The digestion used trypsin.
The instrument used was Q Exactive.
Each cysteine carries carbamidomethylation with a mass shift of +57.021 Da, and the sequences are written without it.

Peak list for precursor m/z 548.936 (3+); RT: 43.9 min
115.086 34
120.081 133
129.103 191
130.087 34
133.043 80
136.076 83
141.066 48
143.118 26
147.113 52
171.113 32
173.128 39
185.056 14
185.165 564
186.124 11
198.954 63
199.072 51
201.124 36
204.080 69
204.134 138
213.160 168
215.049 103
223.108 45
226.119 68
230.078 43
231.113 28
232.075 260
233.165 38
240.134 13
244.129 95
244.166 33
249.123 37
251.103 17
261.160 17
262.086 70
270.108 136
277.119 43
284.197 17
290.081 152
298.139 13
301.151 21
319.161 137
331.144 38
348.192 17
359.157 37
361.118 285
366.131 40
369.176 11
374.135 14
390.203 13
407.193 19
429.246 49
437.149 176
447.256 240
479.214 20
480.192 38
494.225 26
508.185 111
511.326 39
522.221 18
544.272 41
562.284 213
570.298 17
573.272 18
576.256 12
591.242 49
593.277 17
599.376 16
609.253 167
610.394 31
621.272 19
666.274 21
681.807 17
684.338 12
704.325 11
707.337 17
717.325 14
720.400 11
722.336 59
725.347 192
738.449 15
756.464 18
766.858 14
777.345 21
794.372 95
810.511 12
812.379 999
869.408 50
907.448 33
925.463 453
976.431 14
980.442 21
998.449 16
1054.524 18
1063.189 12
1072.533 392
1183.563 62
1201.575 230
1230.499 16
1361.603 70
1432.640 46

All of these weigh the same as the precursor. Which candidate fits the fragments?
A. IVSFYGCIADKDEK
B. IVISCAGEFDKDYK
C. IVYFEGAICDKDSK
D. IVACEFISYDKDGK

D.

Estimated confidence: 99%
Ion assignments: 812.38 -> y7; 185.17 -> a2; 925.46 -> y8; 1072.53 -> y9; 361.12 -> internal-ACE; 232.08 -> internal-AC; 447.26 -> y4; 1201.58 -> y10; 562.28 -> y5; 725.35 -> y6; 129.10 -> y1-H2O; 437.15 -> internal-CEF; 213.16 -> b2; 290.08 -> internal-CE; 204.13 -> y2; 319.16 -> y3; 120.08 -> imm F; 508.19 -> internal-ACEF; 244.13 -> internal-DK; 794.37 -> y7-H2O; 136.08 -> imm Y; 133.04 -> imm C(cam); 1361.60 -> y11; 262.09 -> internal-CE-CO; 204.08 -> internal-AC-CO; 1183.56 -> y10-H2O; 147.11 -> y1; 429.25 -> y4-H2O; 1432.64 -> y12; 223.11 -> internal-SY-CO; 277.12 -> internal-EF; 544.27 -> y5-H2O; 366.13 -> internal-SYD; 173.13 -> internal-IS-CO; 331.14 -> internal-VAC; 233.17 -> internal-FI-CO; 359.16 -> internal-DKD; 249.12 -> internal-EF-CO; 201.12 -> internal-IS; 130.09 -> y1-NH3; 907.45 -> y8-H2O; 171.11 -> internal-VA; 494.23 -> internal-SYDK; 143.12 -> internal-VA-CO; 301.15 -> y3-H2O; 479.21 -> internal-ISYD; 407.19 -> internal-YDK; 522.22 -> internal-YDKD; 1054.52 -> y9-H2O; 573.27 -> b5; 707.34 -> y6-H2O; 348.19 -> internal-FIS; 251.10 -> internal-SY; 261.16 -> internal-FI; 284.20 -> b3; 390.20 -> internal-EFI; 186.12 -> y2-H2O